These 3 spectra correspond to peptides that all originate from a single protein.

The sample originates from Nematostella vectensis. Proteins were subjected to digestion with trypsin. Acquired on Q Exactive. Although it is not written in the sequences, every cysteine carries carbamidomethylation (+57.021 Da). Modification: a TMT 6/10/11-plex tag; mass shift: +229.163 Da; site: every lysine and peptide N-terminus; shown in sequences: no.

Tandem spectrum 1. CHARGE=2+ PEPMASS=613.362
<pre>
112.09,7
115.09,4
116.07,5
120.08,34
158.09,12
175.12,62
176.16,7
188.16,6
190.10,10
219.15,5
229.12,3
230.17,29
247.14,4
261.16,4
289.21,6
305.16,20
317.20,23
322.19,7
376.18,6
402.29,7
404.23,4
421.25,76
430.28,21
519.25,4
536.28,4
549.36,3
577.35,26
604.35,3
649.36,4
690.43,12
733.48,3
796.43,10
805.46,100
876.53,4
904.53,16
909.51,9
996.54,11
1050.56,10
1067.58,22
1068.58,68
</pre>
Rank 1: SIFLDVFR (prob. 0.99)
Ions assigned:
imm. R-NH3 112.09
imm. F 120.08
y1-NH3 158.09
y1 175.12
internal-VF-CO 219.15
internal-LD 229.12
whole tag 230.17
internal-VF 247.14
internal-IF 261.16
a1 289.21
y2-NH3 305.16
b1 317.20
y2 322.19
internal-FLD 376.18
a2 402.29
y3-NH3 404.23
y3 421.25
b2 430.28
y4-NH3 519.25
y4 536.28
a3 549.36
b3 577.35
p-H2O++ 604.35
y5 649.36
b4 690.43
y6 796.43
b5 805.46
a6 876.53
b6 904.53
y7 909.51

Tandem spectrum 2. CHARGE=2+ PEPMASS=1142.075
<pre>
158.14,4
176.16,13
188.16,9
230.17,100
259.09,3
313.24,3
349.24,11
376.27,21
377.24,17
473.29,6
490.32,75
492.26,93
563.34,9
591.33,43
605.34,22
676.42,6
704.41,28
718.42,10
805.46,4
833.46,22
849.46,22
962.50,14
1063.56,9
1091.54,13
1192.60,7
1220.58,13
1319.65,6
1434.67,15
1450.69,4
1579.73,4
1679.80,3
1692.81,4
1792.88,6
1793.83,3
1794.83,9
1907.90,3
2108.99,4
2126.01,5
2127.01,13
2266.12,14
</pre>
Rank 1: FDVIEEEEVDMIDNK (prob. 0.99)
Ions assigned:
whole tag 230.17
internal-EE 259.09
a1 349.24
y1 376.27
b1 377.24
y2-NH3 473.29
y2 490.32
b2 492.26
a3 563.34
b3 591.33
y3 605.34
a4 676.42
b4 704.41
y4 718.42
a5 805.46
b5 833.46
y5 849.46
b6 962.50
y7 1063.56
b7 1091.54
y8 1192.60
b8 1220.58
b9 1319.65
b10 1434.67
y10 1450.69
y11 1579.73
y12 1692.81
b13 1793.83

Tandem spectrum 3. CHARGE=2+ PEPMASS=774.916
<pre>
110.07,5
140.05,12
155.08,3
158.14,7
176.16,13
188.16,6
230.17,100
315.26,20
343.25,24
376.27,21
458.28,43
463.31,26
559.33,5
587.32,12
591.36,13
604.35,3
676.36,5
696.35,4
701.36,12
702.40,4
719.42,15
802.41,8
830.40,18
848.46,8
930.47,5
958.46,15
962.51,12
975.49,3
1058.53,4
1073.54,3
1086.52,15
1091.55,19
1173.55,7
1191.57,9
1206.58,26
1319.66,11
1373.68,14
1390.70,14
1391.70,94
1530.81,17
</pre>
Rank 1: IDENEQQSK (prob. 0.99)
Ions assigned:
whole tag 230.17
a1 315.26
b1 343.25
y1 376.27
b2 458.28
y2 463.31
a3 559.33
b3 587.32
y3 591.36
b4 701.36
y4-NH3 702.40
y4 719.42
a5 802.41
b5 830.40
y5 848.46
a6 930.47
b6 958.46
y6 962.51
a7 1058.53
y7-H2O 1073.54
b7 1086.52
y7 1091.55
b8 1173.55
y8 1206.58

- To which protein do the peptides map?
  Uncharacterized protein (NEMVEDRAFT_v1g248025, A7SXZ3).

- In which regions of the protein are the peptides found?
  SIFLDVFR (8-15), IDENEQQSK (136-144), FDVIEEEEVDMIDNK (206-220).

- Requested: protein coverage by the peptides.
  Of 319 residues, they cover 32 (10%).